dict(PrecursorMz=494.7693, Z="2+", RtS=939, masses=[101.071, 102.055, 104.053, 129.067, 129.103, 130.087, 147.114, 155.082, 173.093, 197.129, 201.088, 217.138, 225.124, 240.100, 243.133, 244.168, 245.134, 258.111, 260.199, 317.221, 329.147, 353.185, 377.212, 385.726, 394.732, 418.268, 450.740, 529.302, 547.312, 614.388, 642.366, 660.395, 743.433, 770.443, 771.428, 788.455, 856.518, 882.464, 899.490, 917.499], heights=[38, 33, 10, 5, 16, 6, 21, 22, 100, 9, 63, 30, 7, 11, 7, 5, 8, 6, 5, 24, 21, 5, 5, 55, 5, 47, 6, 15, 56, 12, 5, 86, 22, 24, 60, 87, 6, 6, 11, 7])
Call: AEQLETGLK
Est. probability: 99%
PTMs: none; Calculated mass: 987.5237 Da; Precursor error: +0.4 ppm; Explained intensity: 84%; Cleavages seen: 8 of 8; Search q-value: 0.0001; Stretches of unproven order: none
Annotated peaks:
y1: 147.11
y2: 260.20
y3: 317.22
y4: 418.27
y5: 547.31
y6: 660.40
y7: 788.46
y7²⁺: 394.73
y8: 917.50
b2: 201.09
b3: 329.15
y1-H2O: 129.10
y1-NH3: 130.09
y5-H2O: 529.30
y7-H2O: 770.44
y7-NH3: 771.43
y7-H2O²⁺: 385.73
y8-H2O: 899.49
y8-NH3²⁺: 450.74
a2: 173.09
internal-LE-H2O: 225.12
internal-EQ-H2O: 240.10
internal-LE: 243.13
internal-EQ: 258.11
Q immonium: 101.07
E immonium: 102.06

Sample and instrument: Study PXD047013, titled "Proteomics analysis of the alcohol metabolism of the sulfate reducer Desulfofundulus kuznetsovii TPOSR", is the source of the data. The material is from Desulfofundulus sp. TPOSR. Experimental condition: strain: TPOSR (DSM 110707); genome: GCF_011393055.1; material: cells; treatment: lactate (20 mM) as electron donor; time: mid-exponential phase. For digestion, trypsin was used. Mass spectrometer Orbitrap Exploris 480, fragmentation HCD.